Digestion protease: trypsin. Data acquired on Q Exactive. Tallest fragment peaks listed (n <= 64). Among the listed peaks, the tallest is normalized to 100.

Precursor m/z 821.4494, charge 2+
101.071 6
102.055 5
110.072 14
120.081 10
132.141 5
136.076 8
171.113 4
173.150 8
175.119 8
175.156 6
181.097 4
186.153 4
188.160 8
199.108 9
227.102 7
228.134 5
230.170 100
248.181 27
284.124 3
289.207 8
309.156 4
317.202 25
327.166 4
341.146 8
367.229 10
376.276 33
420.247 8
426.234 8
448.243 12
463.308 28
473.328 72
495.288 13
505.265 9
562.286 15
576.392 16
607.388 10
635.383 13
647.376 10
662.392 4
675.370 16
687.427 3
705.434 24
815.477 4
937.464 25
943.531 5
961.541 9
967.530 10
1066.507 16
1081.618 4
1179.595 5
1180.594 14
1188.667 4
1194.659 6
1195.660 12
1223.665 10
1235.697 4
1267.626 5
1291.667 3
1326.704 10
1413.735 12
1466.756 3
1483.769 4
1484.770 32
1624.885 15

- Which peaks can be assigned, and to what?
  y1 +K(tmt) = 376.28, y2 +S = 463.31, y3 +I = 576.39, y4 +E = 705.43, y6 +FD = 967.53, y9 +GGL = 1194.66, b1 +(tmt)-S = 317.20, b2 +M = 448.24, b3 +G = 505.27, b4 +G = 562.29, b5 +L = 675.37, b7 +FD = 937.46, b8 +E = 1066.51, b9 +I = 1179.60, y4-H2O = 687.43, a1 = 289.21, a2 = 420.25, a5 = 647.38, internal-GGL = 228.13, imm(E) = 102.06, imm(F) = 120.08, tag ion = 230.17

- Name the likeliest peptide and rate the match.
  (tmt)-SMGGLFDEISK(tmt)
ID confidence: confident
Runners-up: n/a

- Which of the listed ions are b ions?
  b1, b2, b3, b4, b5, b7, b8 and b9.